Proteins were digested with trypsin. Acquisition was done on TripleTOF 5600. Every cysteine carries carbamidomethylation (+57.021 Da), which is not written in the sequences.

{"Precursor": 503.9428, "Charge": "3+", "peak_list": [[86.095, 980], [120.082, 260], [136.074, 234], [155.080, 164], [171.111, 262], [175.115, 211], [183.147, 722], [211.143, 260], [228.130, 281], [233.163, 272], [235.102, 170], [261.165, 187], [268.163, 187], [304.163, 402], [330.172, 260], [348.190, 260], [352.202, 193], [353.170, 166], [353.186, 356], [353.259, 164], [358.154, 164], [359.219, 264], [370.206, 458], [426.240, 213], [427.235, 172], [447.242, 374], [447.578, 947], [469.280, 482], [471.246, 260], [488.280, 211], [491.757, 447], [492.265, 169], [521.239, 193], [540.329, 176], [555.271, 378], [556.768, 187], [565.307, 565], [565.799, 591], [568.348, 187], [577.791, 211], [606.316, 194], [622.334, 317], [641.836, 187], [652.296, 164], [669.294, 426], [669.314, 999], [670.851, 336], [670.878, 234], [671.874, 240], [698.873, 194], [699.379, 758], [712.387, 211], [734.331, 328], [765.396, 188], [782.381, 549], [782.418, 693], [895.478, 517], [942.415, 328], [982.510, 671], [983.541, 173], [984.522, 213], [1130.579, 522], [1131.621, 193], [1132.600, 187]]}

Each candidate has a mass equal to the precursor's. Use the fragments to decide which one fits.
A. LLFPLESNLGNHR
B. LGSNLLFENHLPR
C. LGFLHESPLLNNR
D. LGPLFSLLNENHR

The answer is D, LGPLFSLLNENHR. Number of matched b and y ions: 1 for A, 3 for B, 2 for C and 9 for D.

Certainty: 99%
Fragment matches: imm(L/I) = 86.095, imm(F) = 120.082, b2 = 171.111, b3 = 268.163, int LFS = 348.190, y11^3 = 447.242, y8^2 = 491.757, y4 = 555.271, y9-NH3^2 = 556.768, y5 = 669.314, y12^2 = 698.873, y6 = 782.381, y7 = 895.478, y8 = 982.510